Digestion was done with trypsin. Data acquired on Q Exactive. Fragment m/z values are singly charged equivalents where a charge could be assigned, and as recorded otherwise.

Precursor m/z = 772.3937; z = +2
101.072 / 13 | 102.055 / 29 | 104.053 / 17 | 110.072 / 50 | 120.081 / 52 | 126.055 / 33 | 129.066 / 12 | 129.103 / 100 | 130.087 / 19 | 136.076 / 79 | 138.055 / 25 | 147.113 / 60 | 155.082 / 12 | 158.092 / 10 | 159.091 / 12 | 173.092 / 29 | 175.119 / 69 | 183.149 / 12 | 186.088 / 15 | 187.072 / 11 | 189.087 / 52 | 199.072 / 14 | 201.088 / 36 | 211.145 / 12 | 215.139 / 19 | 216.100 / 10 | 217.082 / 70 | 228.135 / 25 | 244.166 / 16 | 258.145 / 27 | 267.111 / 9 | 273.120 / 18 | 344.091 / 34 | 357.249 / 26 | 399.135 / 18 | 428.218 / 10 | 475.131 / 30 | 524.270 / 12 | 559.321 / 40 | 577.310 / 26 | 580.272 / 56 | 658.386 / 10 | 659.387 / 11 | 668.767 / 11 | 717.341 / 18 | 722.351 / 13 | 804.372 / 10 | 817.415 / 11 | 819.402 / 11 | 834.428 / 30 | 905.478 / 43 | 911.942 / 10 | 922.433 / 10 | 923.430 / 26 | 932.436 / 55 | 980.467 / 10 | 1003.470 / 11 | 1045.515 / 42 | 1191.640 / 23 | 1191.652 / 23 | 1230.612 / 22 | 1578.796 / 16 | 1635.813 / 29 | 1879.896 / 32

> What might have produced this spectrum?
- AEINAIDGHVTFEK (confidence 99%)

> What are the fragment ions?
y1 147.113, y4 524.270, y7 817.415, y8 932.436, y9 1045.515, y11 1230.612, b2 201.088, b4 428.218, y1-H2O 129.103, y1-NH3 130.087, y2-H2O 258.145, b10-NH3 1003.470, a2 173.092, imm E 102.055, imm H 110.072, imm F 120.081

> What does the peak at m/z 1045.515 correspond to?
Assignment for m/z 1045.515: y9, i.e. the last 9 residues (IDGHVTFEK), charge 1+.

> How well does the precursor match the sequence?
We calculate m/z 772.3912, so the error is +3.3 ppm.